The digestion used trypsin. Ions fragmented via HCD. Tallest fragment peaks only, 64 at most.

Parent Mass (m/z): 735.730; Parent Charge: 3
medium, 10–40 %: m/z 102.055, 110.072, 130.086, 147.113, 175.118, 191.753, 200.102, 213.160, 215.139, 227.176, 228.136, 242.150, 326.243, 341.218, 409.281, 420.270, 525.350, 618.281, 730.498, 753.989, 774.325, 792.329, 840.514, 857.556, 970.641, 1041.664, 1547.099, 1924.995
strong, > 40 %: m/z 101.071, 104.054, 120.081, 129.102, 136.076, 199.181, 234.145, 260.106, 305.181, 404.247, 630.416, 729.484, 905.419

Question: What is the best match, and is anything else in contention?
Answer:
1) ILGC(+57.02)C(+57.02)TSLMQAIQVLIVASK, very high

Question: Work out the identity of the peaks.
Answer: 147.113 y1, 234.145 y2, 305.181 y3, 404.247 y4, 630.416 y6, 729.484 y7, 857.556 y8, 970.641 y9, 1041.664 y10, 227.176 b2, 792.329 b7, 905.419 b8, 129.102 y1-H2O, 130.086 y1-NH3, 840.514 y8-NH3, 420.270 y8-H2O^2, 774.325 b7-H2O, 199.181 a2, 200.102 internal-QA, 213.160 internal-VL, 228.136 internal-QV, 242.150 internal-IQ, 260.106 internal-MQ, 326.243 internal-VLI, 341.218 internal-IQV, 101.071 Q immonium, 104.054 M immonium

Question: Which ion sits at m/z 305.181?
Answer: Ion: y3. m/z: 305.181. Corresponds to the last 3 residues (ASK), charge 1+.

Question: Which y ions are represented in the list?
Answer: y1, y2, y3, y4, y6, y7, y8, y9 and y10.

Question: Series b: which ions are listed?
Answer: b2, b7 and b8.

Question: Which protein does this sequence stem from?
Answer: Huntingtin-interacting protein 1 (HIP1, O00291), residues 823 to 842.